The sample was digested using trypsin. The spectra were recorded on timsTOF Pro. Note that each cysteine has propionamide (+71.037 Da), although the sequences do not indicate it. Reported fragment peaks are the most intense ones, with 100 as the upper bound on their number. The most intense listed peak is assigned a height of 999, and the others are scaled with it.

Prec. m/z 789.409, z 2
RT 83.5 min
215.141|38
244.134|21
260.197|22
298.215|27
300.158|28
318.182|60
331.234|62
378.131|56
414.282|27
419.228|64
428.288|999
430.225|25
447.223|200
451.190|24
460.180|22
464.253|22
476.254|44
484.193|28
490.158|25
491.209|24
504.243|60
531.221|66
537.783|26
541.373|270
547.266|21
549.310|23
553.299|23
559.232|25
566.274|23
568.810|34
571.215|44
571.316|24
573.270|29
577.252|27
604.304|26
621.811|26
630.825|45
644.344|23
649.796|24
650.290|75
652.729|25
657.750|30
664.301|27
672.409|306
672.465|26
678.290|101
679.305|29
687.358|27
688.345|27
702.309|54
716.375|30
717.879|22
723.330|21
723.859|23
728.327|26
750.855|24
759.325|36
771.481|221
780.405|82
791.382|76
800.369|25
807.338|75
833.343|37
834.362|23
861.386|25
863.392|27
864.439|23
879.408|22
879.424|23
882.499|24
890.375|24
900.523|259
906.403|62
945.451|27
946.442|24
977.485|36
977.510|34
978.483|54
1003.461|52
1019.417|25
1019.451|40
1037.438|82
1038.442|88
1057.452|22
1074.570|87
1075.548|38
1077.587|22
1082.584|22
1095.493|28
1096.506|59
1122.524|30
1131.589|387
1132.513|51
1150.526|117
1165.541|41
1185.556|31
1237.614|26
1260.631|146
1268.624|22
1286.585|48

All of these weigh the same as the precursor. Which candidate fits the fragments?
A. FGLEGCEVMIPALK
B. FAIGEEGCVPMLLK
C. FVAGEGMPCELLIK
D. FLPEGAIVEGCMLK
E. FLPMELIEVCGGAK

Selected: A, FGLEGCEVMIPALK. Matched b and y fragment ions: 21 for A, 1 for B, 7 for C, 1 for D and 0 for E.

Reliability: secure, 99%
Assignments: 260.197 is y2; 318.182 is b3; 331.234 is y3; 419.228 is a4; 428.288 is y4; 447.223 is b4; 476.254 is a5; 490.158 is int(EGCE); 504.243 is b5; 537.783 is y9²⁺; 541.373 is y5; 621.811 is y11-H2O²⁺; 630.825 is y11²⁺; 672.409 is y6; 678.290 is b6; 687.358 is y12²⁺; 771.481 is y7; 780.405 is precursor-H2O²⁺; 807.338 is b7; 882.499 is y8-H2O; 900.523 is y8; 906.403 is b8; 1019.417 is b9-H2O; 1037.438 is b9; 1038.442 is b9 isotope; 1074.570 is y9; 1122.524 is a10; 1131.589 is y10; 1132.513 is b10-H2O; 1150.526 is b10; 1260.631 is y11